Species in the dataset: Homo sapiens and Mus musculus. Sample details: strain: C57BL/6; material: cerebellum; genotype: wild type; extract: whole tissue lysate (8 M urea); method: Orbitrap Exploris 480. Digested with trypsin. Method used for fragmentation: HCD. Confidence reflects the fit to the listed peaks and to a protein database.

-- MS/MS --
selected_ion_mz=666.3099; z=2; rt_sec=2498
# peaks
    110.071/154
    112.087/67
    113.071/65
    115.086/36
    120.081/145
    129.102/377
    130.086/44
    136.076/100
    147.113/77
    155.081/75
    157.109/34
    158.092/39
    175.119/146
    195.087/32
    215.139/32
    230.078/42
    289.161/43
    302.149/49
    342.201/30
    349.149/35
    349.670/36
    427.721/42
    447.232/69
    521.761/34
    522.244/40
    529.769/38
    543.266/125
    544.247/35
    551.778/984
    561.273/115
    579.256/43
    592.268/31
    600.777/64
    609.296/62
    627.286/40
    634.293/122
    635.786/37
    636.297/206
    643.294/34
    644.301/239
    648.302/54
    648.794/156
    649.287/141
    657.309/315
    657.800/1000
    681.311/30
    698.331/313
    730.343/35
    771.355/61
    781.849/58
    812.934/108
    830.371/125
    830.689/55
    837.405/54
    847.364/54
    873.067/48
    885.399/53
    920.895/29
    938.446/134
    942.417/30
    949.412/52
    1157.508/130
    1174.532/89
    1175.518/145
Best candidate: GGDFTRHNGTGGR
Probability: 0.99
Mods: none
Calculated mass: 1330.6127 Da
Precursor error: -5.6 ppm
Bonds covered: 9 of 12
Source protein: Peptidyl-prolyl cis-trans isomerase A (Ppia, P17742)
Residues: 64-76
Organism: Mus musculus
Observed mass: 1330.605 Da
Order not fixed by the main ion series: F4-T5
Assigned peaks: imm. H 110.071; imm. R-NH3 112.087; imm. F 120.081; y1-H2O 157.109; y1-NH3 158.092; y1 175.119; b3 230.078; y3 289.161; y7++ 349.670; y8++ 427.721; y5 447.232; y6-H2O 543.266; y6-NH3 544.247; y10++ 551.778; y6 561.273; b12++ 579.256; y11-NH3++ 600.777; y11++ 609.296; b6 634.293; prec-H2O++ 657.309; prec-NH3++ 657.800; y7-NH3 681.311; y7 698.331; b7 771.355; y8-NH3 837.405; b8 885.399; y9-NH3 938.446; b9 942.417; b12 1157.508